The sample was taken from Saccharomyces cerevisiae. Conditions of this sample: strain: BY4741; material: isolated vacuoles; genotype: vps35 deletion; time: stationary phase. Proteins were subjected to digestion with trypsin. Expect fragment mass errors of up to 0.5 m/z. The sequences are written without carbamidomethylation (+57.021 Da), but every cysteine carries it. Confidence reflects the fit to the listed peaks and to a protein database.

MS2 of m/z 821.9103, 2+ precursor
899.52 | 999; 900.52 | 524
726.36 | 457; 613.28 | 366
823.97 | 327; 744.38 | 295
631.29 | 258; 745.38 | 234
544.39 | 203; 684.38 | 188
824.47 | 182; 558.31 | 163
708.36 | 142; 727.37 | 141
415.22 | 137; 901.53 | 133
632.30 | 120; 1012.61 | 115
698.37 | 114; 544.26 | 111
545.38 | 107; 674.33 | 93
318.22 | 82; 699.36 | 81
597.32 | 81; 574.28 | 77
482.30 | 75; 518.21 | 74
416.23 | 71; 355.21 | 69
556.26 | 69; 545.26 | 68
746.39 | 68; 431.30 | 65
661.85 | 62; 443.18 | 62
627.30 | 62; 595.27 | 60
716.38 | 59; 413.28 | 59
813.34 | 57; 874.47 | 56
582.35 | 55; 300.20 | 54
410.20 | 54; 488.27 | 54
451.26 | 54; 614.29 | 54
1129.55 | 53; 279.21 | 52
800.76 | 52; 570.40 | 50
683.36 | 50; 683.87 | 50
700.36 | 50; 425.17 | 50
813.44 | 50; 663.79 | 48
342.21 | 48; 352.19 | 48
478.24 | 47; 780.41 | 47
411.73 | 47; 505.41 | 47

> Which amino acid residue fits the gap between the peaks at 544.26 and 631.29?
Gap 87.03: serine (S), residue mass 87.03.

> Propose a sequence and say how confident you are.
{"LGEDESIPEEIINGK": 0.99}

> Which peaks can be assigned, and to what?
318.22 is y3, 413.28 is y4-H2O, 415.22 is b4, 431.30 is y4, 544.26 is b5, 544.39 is y5, 545.26 is y5 isotope, 613.28 is b6-H2O, 631.29 is b6, 632.30 is b6 isotope, 716.38 is a7, 726.36 is b7-H2O, 727.37 is b7-H2O isotope, 744.38 is b7, 899.52 is y8, 900.52 is y8 isotope, 1012.61 is y9

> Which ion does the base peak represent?
You are looking at y8 at m/z 899.52, which corresponds to the last 8 residues (PEEIINGK), charge 1+.

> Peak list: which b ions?
b4, b5, b6 and b7.

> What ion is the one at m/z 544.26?
The identity of the m/z 544.26 peak is b5: the first 5 residues (LGEDE), charge 1+.